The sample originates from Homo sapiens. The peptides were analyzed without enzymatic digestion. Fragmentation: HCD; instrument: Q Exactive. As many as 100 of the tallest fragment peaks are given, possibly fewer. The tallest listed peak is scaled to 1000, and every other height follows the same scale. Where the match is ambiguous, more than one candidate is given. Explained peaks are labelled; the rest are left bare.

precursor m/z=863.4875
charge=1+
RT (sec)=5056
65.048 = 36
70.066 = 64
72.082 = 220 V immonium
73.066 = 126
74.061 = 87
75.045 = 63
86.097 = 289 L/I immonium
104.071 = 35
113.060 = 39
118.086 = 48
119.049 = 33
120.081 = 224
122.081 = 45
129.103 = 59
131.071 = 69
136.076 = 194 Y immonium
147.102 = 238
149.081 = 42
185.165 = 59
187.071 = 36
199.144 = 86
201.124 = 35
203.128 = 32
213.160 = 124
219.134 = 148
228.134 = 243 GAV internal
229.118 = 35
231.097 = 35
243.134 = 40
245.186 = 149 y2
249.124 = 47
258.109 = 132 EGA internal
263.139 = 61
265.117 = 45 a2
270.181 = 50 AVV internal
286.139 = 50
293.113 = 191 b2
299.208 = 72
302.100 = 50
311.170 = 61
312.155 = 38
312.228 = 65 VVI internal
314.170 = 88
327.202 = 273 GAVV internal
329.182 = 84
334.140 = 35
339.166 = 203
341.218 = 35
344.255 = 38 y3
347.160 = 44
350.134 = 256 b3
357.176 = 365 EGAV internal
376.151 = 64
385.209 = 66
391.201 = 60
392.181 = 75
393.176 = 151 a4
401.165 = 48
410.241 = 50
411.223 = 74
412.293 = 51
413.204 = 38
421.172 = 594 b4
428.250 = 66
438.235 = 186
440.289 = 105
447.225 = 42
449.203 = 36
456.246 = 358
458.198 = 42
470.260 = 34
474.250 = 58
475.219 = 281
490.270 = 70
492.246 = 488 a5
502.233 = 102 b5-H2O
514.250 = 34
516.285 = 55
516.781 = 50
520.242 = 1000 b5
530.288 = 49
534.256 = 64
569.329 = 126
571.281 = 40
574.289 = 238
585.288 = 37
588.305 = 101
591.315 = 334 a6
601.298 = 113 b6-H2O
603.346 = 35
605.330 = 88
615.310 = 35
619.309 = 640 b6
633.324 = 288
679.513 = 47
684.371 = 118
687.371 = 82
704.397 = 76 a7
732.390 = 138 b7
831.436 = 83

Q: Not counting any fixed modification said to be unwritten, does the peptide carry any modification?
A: No, there is none to report.

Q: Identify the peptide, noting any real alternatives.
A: YEGAVVIL 99%

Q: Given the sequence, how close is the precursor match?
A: The computed m/z is 863.4873; the error is therefore +0.2 ppm.

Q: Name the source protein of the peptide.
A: GMP synthase [glutamine-hydrolyzing] (GMPS, P49915), residues 24 to 31.

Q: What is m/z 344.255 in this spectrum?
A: At m/z 344.255: y3, corresponding to the last 3 residues (VIL), charge 1+.

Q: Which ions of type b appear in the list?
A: b2, b3, b4, b5, b6 and b7.